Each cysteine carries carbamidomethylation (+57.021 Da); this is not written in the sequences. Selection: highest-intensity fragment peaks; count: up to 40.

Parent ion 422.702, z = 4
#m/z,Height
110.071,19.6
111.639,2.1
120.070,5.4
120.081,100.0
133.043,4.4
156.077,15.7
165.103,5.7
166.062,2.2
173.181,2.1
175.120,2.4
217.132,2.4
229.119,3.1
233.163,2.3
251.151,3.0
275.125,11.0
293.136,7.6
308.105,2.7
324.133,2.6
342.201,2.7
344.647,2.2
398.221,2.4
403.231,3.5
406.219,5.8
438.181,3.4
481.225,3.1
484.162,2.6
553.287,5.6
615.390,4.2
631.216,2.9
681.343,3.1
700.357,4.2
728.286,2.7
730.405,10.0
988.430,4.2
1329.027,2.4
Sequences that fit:
1) FCADHPFLFFIHH, 0.99
Modified residues: only the fixed ones | Molecular formula: C83H106N20O17S | Calculated monoisotopic mass: 1686.7766 Da | Intensity explained: 76% | Backbone bonds with an ion: 8 of 12 | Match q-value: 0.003
Peak assignments:
mz,ion
110.07,imm(H)
120.08,imm(F)
133.04,imm(C(cam))
156.08,y1
251.15,int. IH
275.13,y2-H2O
293.14,y2
308.11,b2
324.13,int. ADH
398.22,int. FIH
406.22,y3
438.18,b7++
484.16,int. CADH
553.29,y4
700.36,y5
728.29,b6
988.43,b8

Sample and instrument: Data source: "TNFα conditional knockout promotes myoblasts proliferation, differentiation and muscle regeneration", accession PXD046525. The sample analysed here came from Mus musculus. Experimental condition: material: primary myoblasts; genotype: floxed control (Tnf flox); time: 2 days differentiation; extract: cytoplasmic protein fraction. Peptides were produced with trypsin as the protease. MS instrument: Orbitrap Exploris 480 | fragmentation: HCD.